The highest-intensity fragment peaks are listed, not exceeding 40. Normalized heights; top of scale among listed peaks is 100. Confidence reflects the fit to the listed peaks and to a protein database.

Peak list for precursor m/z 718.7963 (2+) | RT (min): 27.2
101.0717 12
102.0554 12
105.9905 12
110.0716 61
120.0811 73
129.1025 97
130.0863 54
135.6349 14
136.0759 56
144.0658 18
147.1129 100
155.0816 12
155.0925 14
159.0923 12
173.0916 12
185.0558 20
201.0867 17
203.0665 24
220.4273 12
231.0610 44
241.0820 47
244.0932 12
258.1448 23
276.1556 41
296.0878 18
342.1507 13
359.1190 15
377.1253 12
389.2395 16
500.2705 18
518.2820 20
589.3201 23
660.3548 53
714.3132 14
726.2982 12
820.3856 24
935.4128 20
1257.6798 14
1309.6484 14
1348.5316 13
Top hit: [Acetyl]-TDDQDC[Carbamidomethyl]AAELEK
Certainty: 0.99
PTMs: acetylation on the N-terminus and carbamidomethylation on C6
Error: +0.5 ppm
Matched intensity: 64%
Bonds covered: 9 of 11
Protein: Caspase-7 (Casp7, P97864)
Residues: 2-13
Neutral mass: 1435.578 Da
Interpreted peaks: 101.0717 is imm(Q); 102.0554 is imm(E); 129.1025 is y1-H2O; 130.0863 is y1-NH3; 144.0658 is b1; 147.1129 is y1; 173.0916 is int AE-CO; 201.0867 is int AE; 203.0665 is int DD-CO; 231.0610 is int DD; 241.0820 is b2-H2O; 244.0932 is int DQ; 258.1448 is y2-H2O; 276.1556 is y2; 359.1190 is int DDQ; 389.2395 is y3; 500.2705 is y4-H2O; 518.2820 is y4; 589.3201 is y5; 660.3548 is y6; 820.3856 is y7; 935.4128 is y8

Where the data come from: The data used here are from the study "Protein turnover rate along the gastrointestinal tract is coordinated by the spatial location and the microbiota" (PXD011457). The specimen is from Mus musculus. Protease: trypsin. Fragmentation mode: HCD.